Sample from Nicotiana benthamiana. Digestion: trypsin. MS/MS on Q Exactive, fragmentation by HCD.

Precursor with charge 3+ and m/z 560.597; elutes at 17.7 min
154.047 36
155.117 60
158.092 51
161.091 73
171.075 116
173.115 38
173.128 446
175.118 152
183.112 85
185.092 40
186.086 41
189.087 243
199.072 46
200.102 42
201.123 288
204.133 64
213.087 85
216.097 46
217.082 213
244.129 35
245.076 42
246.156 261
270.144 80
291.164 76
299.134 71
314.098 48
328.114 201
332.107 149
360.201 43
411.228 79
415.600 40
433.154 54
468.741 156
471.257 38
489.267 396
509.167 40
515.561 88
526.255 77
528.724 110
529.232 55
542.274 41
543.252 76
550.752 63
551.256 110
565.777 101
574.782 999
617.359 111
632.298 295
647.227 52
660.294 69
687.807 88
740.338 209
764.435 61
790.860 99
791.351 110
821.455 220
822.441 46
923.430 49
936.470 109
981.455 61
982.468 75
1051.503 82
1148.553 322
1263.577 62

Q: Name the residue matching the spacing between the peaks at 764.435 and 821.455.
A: The peaks are 57.020 apart, matching glycine (G) with residue mass 57.021.

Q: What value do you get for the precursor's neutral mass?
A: 1678.769 Da, i.e. (m/z − 1.00728) × 3.

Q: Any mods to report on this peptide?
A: No.

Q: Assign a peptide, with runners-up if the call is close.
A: VTSEDPDDGFKPTSGK
Reliability: 0.99

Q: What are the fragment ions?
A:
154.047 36 unknown
155.117 60 unknown
158.092 51 unknown
161.091 73 int TS-CO
171.075 116 int TS-H2O
173.115 38 unknown
173.128 446 a2
175.118 152 unknown
183.112 85 b2-H2O
185.092 40 int DP-CO
186.086 41 unknown
189.087 243 int TS
199.072 46 int SE-H2O
200.102 42 unknown
201.123 288 b2
204.133 64 y2
213.087 85 int DP
216.097 46 unknown
217.082 213 int SE
244.129 35 unknown
245.076 42 int ED
246.156 261 unknown
270.144 80 b3-H2O
291.164 76 y3
299.134 71 unknown
314.098 48 int SED-H2O
328.114 201 int DPD
332.107 149 int SED
360.201 43 unknown
411.228 79 y8++
415.600 40 unknown
433.154 54 int TSED
468.741 156 y9++
471.257 38 y5-H2O
489.267 396 y5
509.167 40 unknown
515.561 88 unknown
526.255 77 y10++
528.724 110 unknown
529.232 55 unknown
542.274 41 unknown
543.252 76 unknown
550.752 63 unknown
551.256 110 unknown
565.777 101 y11-H2O++
574.782 999 y11++
617.359 111 y6
632.298 295 y12++
647.227 52 unknown
660.294 69 int PDDGFK
687.807 88 y13-H2O++
740.338 209 y14++
764.435 61 y7
790.860 99 y15++
791.351 110 unknown
821.455 220 y8
822.441 46 unknown
923.430 49 unknown
936.470 109 y9
981.455 61 unknown
982.468 75 unknown
1051.503 82 y10
1148.553 322 y11
1263.577 62 y12

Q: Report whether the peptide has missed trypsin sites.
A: No site was missed.

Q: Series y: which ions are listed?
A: y2, y3, y5, y6, y7, y8, y9, y10, y11, y12, y14 and y15.